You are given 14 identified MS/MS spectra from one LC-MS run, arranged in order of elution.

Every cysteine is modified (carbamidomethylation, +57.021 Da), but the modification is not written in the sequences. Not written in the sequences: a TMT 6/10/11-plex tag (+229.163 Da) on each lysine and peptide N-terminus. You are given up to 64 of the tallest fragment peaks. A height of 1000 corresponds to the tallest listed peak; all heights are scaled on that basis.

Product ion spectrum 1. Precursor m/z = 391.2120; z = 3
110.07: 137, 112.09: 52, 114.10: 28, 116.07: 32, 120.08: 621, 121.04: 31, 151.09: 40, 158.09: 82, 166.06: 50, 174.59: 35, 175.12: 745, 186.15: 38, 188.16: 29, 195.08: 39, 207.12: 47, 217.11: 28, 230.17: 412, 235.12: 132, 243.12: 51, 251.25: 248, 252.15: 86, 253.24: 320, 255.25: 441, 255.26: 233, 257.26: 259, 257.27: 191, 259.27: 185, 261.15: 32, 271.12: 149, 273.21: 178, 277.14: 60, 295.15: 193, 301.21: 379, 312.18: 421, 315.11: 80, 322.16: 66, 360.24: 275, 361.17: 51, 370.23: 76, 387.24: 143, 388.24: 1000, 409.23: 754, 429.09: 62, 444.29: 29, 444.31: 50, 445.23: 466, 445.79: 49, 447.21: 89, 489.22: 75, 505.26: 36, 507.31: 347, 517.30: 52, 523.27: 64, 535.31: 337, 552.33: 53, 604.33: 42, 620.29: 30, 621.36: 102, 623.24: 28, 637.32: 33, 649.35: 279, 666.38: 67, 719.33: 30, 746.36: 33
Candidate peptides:
  ASFNNPHR (prob. 99%)
Modified residues: only the fixed ones; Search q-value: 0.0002; Protein's organism: Cyprinodon variegatus
Annotated peaks: [(388.24, "b2"), (409.23, "y3"), (175.12, "y1"), (120.08, "imm(F)"), (312.18, "y2"), (230.17, "cleaved tag"), (301.21, "b1"), (507.31, "a3"), (535.31, "b3"), (649.35, "b4"), (360.24, "a2"), (295.15, "y2-NH3"), (273.21, "a1"), (110.07, "imm(H)"), (235.12, "int. PH"), (621.36, "a4"), (158.09, "y1-NH3"), (370.23, "b2-H2O"), (523.27, "y4"), (112.09, "imm(R-NH3)"), (517.30, "b3-H2O"), (207.12, "int. PH-CO"), (505.26, "y4-H2O"), (637.32, "y5"), (746.36, "b5-NH3"), (620.29, "y5-NH3")]

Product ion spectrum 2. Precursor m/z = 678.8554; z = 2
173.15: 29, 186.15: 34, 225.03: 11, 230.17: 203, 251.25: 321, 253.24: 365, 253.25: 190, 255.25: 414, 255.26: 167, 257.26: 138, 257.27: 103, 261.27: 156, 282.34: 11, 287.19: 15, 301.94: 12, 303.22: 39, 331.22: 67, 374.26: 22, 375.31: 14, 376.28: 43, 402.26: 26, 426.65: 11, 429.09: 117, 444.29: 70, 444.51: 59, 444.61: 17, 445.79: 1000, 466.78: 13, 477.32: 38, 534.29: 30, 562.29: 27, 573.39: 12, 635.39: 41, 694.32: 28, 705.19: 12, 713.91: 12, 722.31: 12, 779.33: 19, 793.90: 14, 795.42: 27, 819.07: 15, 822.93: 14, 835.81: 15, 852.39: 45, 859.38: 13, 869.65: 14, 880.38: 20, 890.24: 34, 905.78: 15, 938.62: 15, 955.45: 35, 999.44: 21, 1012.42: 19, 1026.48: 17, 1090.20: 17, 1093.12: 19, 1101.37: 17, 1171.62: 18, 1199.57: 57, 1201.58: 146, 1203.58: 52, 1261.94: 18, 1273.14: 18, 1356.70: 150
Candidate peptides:
  TACCGTTK (prob. 90%)
Modified residues: only the fixed ones; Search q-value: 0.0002; Protein's organism: Cyprinodon variegatus
Annotated peaks: [(230.17, "cleaved tag"), (1356.70, "prec"), (331.22, "b1"), (852.39, "a6"), (376.28, "y1"), (635.39, "y4"), (303.22, "a1"), (477.32, "y2"), (955.45, "y6"), (534.29, "a3"), (694.32, "a4"), (795.42, "y5"), (562.29, "b3"), (402.26, "b2"), (374.26, "a2"), (880.38, "b6"), (779.33, "b5"), (1026.48, "y7"), (722.31, "b4")]

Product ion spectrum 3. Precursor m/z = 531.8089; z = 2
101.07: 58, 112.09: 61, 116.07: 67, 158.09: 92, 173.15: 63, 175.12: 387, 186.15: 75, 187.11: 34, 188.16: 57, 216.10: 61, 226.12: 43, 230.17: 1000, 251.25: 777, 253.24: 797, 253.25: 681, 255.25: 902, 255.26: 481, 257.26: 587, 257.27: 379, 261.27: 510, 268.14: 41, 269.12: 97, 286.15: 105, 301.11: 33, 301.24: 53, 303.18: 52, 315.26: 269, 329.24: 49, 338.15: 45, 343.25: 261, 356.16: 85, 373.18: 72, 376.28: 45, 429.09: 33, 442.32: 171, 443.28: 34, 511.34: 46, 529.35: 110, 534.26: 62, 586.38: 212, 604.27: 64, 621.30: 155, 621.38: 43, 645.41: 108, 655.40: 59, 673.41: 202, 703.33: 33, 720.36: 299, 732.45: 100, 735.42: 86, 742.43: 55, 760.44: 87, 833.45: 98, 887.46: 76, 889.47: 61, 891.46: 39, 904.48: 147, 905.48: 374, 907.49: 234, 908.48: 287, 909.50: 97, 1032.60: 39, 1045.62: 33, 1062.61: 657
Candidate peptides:
  IVSGSSQR (prob. 99%)
Modified residues: only the fixed ones; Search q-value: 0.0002; Protein's organism: Cyprinodon variegatus
Annotated peaks: [(230.17, "cleaved tag"), (1062.61, "prec"), (175.12, "y1"), (720.36, "y7"), (315.26, "a1"), (343.25, "b1"), (586.38, "b4"), (673.41, "b5"), (442.32, "b2"), (621.30, "y6"), (529.35, "b3"), (645.41, "a5"), (286.15, "y2-NH3"), (732.45, "a6"), (158.09, "y1-NH3"), (760.44, "b6"), (373.18, "y3-NH3"), (604.27, "y6-NH3"), (534.26, "y5"), (112.09, "imm(R-NH3)"), (655.40, "b5-H2O"), (101.07, "imm(Q)"), (742.43, "b6-H2O"), (303.18, "y2"), (511.34, "b3-H2O"), (703.33, "y7-NH3")]

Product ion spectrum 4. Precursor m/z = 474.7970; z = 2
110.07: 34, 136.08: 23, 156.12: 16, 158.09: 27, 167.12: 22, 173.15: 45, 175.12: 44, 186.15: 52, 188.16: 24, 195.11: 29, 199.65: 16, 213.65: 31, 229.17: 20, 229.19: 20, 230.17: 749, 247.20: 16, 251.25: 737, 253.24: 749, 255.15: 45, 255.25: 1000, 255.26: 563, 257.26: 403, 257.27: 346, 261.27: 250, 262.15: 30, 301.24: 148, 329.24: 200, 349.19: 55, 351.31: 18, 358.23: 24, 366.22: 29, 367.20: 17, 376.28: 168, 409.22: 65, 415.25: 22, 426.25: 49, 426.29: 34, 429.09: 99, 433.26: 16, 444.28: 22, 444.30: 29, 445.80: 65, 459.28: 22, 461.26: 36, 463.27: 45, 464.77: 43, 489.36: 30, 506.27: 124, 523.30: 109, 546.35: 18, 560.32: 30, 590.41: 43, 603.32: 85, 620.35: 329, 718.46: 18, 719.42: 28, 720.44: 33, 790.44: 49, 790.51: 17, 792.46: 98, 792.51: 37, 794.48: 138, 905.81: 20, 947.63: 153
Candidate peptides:
  VPPPGPR (prob. 99%)
Modified residues: only the fixed ones; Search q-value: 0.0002
Annotated peaks: [(230.17, "cleaved tag"), (620.35, "y6"), (329.24, "b1"), (301.24, "a1"), (506.27, "y5-NH3"), (523.30, "y5"), (603.32, "y6-NH3"), (409.22, "y4-NH3"), (426.25, "y4"), (255.15, "y2-NH3"), (175.12, "y1"), (426.29, "b2"), (262.15, "y5 2+"), (158.09, "y1-NH3")]

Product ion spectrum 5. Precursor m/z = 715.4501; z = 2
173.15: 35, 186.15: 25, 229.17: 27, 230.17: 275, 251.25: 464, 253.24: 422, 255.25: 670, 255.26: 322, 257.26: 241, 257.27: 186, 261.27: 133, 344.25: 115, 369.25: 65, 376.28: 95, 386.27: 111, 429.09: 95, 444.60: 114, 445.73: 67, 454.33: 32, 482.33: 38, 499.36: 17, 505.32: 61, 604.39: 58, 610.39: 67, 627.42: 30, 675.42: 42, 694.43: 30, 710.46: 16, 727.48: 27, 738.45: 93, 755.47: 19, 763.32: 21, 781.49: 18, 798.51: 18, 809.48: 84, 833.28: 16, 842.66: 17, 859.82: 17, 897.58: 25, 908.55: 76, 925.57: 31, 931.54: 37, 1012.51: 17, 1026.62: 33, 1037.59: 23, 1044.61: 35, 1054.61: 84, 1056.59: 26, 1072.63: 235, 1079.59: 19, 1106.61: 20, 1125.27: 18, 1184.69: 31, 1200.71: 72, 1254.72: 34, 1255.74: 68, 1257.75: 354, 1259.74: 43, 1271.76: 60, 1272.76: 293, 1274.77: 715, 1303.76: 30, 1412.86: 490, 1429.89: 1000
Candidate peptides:
  RIQQAVEK (prob. 90%)
Modified residues: only the fixed ones; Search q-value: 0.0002
Annotated peaks: [(1429.89, "prec"), (230.17, "cleaved tag"), (386.27, "b1"), (376.28, "y1"), (738.45, "b4-NH3"), (1054.61, "b7"), (809.48, "b5-NH3"), (908.55, "b6-NH3"), (610.39, "b3-NH3"), (505.32, "y2"), (604.39, "y3"), (675.42, "y4"), (482.33, "b2-NH3"), (931.54, "y6"), (1044.61, "y7"), (1026.62, "y7-H2O"), (925.57, "b6"), (627.42, "b3"), (727.48, "a4"), (897.58, "a6"), (1037.59, "b7-NH3"), (755.47, "b4"), (499.36, "b2")]

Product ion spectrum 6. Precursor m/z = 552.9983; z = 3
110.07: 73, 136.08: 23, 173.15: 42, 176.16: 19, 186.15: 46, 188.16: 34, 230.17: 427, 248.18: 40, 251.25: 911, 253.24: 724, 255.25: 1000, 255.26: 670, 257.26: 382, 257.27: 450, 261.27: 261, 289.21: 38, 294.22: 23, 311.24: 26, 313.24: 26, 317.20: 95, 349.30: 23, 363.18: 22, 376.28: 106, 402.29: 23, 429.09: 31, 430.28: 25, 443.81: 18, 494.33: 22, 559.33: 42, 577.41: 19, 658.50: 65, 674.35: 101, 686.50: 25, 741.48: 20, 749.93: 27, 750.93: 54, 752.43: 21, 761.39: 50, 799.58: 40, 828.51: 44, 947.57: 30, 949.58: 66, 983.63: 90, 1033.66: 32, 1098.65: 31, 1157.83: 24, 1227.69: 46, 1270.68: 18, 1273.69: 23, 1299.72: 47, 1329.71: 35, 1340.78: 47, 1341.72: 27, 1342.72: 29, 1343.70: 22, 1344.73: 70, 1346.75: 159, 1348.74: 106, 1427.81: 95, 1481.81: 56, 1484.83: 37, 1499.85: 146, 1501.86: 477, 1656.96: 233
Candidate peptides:
  SIEDSYKK (prob. 90%)
Modified residues: only the fixed ones; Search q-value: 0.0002; Protein's organism: Cyprinodon variegatus
Annotated peaks: [(230.17, "cleaved tag"), (1656.96, "prec"), (376.28, "y1"), (674.35, "b4"), (317.20, "b1"), (983.63, "y4"), (761.39, "b5"), (1340.78, "y7"), (1227.69, "y6"), (559.33, "b3"), (289.21, "a1"), (1098.65, "y5"), (430.28, "b2"), (136.08, "imm(Y)"), (402.29, "a2")]

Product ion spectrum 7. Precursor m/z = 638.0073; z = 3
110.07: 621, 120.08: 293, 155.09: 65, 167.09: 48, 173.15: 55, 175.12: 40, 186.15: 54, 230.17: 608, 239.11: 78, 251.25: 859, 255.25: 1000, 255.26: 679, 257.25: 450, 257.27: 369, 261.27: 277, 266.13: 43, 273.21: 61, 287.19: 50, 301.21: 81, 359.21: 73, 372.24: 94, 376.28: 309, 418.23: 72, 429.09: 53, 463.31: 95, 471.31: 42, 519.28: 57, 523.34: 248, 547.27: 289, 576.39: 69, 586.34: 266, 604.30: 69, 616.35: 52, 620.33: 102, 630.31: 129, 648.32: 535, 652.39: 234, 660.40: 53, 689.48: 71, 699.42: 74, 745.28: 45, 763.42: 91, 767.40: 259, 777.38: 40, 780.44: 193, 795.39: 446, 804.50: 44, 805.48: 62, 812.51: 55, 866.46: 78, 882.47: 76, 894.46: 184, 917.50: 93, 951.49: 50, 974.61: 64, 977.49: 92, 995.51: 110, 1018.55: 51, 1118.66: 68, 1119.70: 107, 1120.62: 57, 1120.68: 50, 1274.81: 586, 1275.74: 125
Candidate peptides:
  GMETFVTHQEFK (prob. 99%)
Modified residues: only the fixed ones; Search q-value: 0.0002; Protein's organism: Cyprinodon variegatus
Annotated peaks: [(110.07, "imm(H)"), (230.17, "cleaved tag"), (648.32, "b4"), (795.39, "b5"), (376.28, "y1"), (120.08, "imm(F)"), (547.27, "b3"), (767.40, "a5"), (523.34, "y2"), (652.39, "y3"), (780.44, "y4"), (894.46, "b6"), (630.31, "b4-H2O"), (995.51, "b7"), (620.33, "a4"), (917.50, "y5"), (977.49, "b7-H2O"), (763.42, "y4-NH3"), (866.46, "a6"), (418.23, "b2"), (519.28, "a3"), (1018.55, "y6"), (287.19, "b1"), (777.38, "b5-H2O")]

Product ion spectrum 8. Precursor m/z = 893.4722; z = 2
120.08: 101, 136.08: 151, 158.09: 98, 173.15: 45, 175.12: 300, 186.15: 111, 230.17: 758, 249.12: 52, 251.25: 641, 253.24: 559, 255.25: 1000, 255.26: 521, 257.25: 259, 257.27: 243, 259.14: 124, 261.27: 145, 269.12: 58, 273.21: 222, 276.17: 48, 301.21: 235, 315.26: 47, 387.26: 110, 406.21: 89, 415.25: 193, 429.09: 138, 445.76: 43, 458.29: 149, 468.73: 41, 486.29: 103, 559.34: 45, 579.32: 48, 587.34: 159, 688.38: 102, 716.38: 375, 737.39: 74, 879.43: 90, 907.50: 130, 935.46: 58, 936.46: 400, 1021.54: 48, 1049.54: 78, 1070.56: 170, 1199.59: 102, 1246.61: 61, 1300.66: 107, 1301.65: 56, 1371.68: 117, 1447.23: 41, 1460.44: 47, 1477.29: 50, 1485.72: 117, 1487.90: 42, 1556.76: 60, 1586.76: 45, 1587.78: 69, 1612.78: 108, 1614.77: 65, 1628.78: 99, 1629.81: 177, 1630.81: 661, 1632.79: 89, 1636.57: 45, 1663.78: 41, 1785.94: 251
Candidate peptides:
  ANATEYGLASGVFTR (prob. 99%)
Modified residues: only the fixed ones; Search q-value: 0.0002; Protein's organism: Cyprinodon variegatus
Annotated peaks: [(230.17, "cleaved tag"), (936.46, "b7"), (716.38, "b5"), (175.12, "y1"), (1785.94, "prec"), (301.21, "b1"), (273.21, "a1"), (415.25, "b2"), (1070.56, "y10"), (587.34, "b4"), (136.08, "imm(Y)"), (458.29, "a3"), (907.50, "y9"), (259.14, "y2-NH3"), (1371.68, "y13"), (1485.72, "y14"), (387.26, "a2"), (1300.66, "y12"), (486.29, "b3"), (1199.59, "y11"), (688.38, "a5"), (120.08, "imm(F)"), (158.09, "y1-NH3"), (879.43, "b6"), (406.21, "y3-NH3"), (1049.54, "b8"), (737.39, "y7"), (1246.61, "b11-H2O"), (579.32, "y5"), (276.17, "y2"), (559.34, "a4")]

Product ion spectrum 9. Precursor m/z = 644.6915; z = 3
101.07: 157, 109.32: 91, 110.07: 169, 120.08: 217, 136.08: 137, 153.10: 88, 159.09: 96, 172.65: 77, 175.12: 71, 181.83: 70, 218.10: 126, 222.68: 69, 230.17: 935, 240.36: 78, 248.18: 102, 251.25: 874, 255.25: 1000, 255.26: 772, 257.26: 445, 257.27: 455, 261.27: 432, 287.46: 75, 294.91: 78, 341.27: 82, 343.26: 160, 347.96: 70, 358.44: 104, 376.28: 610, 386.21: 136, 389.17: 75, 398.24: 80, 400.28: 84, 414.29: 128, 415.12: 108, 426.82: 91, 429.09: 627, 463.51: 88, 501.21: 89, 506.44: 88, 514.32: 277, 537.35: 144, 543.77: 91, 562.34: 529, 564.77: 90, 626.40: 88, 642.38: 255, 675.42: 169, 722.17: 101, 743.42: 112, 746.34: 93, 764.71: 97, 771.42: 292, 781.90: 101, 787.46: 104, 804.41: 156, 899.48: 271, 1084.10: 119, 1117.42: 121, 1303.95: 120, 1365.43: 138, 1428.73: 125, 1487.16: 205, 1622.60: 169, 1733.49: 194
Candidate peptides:
  GLNQEQLNMLADK (prob. 98%)
Modified residues: only the fixed ones; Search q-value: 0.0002
Annotated peaks: [(230.17, "cleaved tag"), (376.28, "y1"), (562.34, "y3"), (771.42, "b5"), (514.32, "b3"), (899.48, "b6"), (642.38, "b4"), (675.42, "y4"), (101.07, "imm(Q)"), (743.42, "a5"), (400.28, "b2")]

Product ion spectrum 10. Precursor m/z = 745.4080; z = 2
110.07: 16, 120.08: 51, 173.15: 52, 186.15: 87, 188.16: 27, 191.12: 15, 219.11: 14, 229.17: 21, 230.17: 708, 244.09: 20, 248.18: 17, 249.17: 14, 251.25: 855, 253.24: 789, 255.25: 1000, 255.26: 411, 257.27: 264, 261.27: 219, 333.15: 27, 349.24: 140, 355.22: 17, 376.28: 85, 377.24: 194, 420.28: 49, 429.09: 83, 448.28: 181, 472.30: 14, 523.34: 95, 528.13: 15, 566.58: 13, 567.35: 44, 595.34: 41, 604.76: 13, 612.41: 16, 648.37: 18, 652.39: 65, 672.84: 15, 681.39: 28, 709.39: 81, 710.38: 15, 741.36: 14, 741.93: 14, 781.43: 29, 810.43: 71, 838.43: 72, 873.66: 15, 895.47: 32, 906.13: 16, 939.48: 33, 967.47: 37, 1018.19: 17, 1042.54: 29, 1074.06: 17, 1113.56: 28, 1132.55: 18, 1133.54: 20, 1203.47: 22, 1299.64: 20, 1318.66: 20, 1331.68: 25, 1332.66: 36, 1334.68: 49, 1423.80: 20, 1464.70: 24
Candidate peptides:
  FAFNEEFK (prob. 99%)
Modified residues: only the fixed ones; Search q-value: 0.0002; Protein's organism: Cyprinodon variegatus
Annotated peaks: [(230.17, "cleaved tag"), (377.24, "b1"), (448.28, "b2"), (349.24, "a1"), (523.34, "y2"), (376.28, "y1"), (709.39, "b4"), (838.43, "b5"), (810.43, "a5"), (652.39, "y3"), (120.08, "imm(F)"), (420.28, "a2"), (567.35, "a3"), (595.34, "b3"), (967.47, "b6"), (939.48, "a6"), (895.47, "y5"), (781.43, "y4"), (1042.54, "y6"), (681.39, "a4"), (1113.56, "y7")]

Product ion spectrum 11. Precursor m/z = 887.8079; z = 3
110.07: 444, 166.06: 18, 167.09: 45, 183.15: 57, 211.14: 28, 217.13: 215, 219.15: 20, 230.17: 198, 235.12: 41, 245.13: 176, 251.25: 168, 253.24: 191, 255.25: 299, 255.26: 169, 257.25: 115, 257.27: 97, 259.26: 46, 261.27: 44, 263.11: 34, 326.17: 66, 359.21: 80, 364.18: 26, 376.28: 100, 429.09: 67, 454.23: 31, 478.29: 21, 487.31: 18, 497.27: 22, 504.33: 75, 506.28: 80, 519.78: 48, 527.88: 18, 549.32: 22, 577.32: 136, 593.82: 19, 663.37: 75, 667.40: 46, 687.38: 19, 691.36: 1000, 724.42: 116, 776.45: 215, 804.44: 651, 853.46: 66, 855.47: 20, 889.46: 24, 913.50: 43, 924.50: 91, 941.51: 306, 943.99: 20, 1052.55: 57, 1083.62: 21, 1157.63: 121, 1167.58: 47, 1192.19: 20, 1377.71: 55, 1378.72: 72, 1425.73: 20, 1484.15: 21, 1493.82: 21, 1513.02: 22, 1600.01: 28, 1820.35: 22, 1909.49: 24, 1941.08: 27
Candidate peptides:
  EFANIHPFVPLDQAEGYQK (prob. 99%)
Modified residues: only the fixed ones; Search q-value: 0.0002
Annotated peaks: [(691.36, "b4"), (804.44, "b5"), (110.07, "imm(H)"), (941.51, "b6"), (217.13, "int. PF-CO"), (776.45, "a5"), (230.17, "cleaved tag"), (245.13, "int. PF"), (577.32, "b3"), (724.42, "y4"), (376.28, "y1"), (924.50, "y6"), (506.28, "b2"), (359.21, "b1"), (663.37, "a4"), (504.33, "y2"), (1378.72, "y10 isotope"), (853.46, "y5"), (326.17, "int. PLD"), (1052.55, "y7"), (183.15, "int. PL-CO"), (1377.71, "y10"), (519.78, "b7 2+"), (1167.58, "y8"), (667.40, "y3"), (235.12, "int. HP"), (454.23, "int. PLDQ"), (211.14, "int. PL"), (549.32, "a3"), (478.29, "a2"), (487.31, "y2-NH3")]

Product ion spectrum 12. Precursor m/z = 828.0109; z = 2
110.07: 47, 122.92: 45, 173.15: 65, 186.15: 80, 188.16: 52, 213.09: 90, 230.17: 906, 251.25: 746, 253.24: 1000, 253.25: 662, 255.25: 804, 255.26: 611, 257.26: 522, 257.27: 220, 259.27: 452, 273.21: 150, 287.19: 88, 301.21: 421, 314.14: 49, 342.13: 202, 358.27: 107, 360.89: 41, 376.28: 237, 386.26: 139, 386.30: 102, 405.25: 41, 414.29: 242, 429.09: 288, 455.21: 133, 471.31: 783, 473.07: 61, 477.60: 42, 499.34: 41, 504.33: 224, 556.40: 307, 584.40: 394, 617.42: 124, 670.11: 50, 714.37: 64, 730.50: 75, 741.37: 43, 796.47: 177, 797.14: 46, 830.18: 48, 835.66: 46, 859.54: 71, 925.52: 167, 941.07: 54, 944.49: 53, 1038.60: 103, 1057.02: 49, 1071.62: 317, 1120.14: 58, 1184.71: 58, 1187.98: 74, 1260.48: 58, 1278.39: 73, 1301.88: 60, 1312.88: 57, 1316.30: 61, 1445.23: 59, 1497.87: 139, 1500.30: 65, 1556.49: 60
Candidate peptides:
  ALGLPDELIQK (prob. 99%)
Modified residues: only the fixed ones; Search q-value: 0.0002
Annotated peaks: [(230.17, "cleaved tag"), (471.31, "b3"), (301.21, "b1"), (584.40, "b4"), (1071.62, "y7"), (556.40, "a4"), (414.29, "b2"), (376.28, "y1"), (504.33, "y2"), (342.13, "int. PDE"), (796.47, "b6"), (925.52, "b7"), (273.21, "a1"), (455.21, "int. LPDE"), (617.42, "y3"), (358.27, "y1-H2O"), (1038.60, "b8"), (386.30, "a2"), (730.50, "y4"), (859.54, "y5"), (1184.71, "y8")]

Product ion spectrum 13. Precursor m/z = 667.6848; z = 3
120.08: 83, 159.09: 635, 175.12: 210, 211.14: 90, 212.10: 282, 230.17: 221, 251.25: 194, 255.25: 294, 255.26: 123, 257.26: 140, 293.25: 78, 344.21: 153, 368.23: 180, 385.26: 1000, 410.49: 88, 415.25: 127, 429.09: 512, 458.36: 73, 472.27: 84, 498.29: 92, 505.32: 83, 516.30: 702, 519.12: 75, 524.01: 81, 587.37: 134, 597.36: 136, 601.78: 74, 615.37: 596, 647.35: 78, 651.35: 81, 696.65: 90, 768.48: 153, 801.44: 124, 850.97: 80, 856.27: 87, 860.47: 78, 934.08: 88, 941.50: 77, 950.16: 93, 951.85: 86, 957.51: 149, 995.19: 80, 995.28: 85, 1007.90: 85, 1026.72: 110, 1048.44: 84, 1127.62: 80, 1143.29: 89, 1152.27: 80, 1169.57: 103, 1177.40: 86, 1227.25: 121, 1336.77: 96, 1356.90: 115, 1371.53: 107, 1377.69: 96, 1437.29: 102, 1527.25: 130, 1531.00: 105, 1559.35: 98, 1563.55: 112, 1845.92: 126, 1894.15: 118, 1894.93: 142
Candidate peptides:
  NATVWENPNVFDPLR (prob. 99%)
Modified residues: only the fixed ones; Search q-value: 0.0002; Protein's organism: Cyprinodon variegatus
Annotated peaks: [(385.26, "y3"), (516.30, "b3"), (159.09, "imm(W)"), (615.37, "b4"), (212.10, "int. NP"), (230.17, "cleaved tag"), (175.12, "y1"), (368.23, "y3-NH3"), (344.21, "b1"), (957.51, "y8"), (597.36, "b4-H2O"), (587.37, "a4"), (415.25, "b2"), (801.44, "b5"), (498.29, "b3-H2O"), (211.14, "int. PL"), (120.08, "imm(F)"), (647.35, "y5"), (860.47, "y7")]

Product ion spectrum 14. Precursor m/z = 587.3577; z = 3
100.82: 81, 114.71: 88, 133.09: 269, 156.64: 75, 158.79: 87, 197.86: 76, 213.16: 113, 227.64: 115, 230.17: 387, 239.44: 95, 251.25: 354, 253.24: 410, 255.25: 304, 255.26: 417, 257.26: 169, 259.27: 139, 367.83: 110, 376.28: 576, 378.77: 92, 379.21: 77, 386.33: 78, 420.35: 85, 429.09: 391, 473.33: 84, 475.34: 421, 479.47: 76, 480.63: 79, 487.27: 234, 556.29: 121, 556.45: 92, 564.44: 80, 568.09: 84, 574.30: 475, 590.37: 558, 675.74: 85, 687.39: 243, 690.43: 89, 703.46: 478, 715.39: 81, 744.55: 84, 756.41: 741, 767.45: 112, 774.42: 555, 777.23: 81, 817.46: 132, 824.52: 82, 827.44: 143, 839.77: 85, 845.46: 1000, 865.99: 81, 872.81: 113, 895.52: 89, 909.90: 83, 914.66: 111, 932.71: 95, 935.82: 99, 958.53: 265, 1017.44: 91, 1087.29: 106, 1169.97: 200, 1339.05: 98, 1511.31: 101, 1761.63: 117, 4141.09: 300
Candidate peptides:
  GAESLSALVLDVK (prob. 99%)
Modified residues: only the fixed ones; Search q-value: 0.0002; Protein's organism: Cyprinodon variegatus
Annotated peaks: [(845.46, "b7"), (756.41, "b6-H2O"), (376.28, "y1"), (590.37, "y3"), (774.42, "b6"), (703.46, "y4"), (574.30, "b4"), (475.34, "y2"), (230.17, "cleaved tag"), (958.53, "b8"), (687.39, "b5"), (487.27, "b3"), (827.44, "b7-H2O"), (817.46, "a7"), (556.29, "b4-H2O"), (213.16, "int. LV")]

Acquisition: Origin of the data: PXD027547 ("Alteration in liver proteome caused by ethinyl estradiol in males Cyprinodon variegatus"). The sample was taken from Cyprinodon variegatus. Experimental condition: run type: fraction series; material: liver; sex: male; TMT mix: 5 ethinyl estradiol 100 ng/L pools and 5 solvent control (DMSO) pools; time: 7 days exposure. The enzyme used for digestion was trypsin. Measured on LTQ Orbitrap Elite.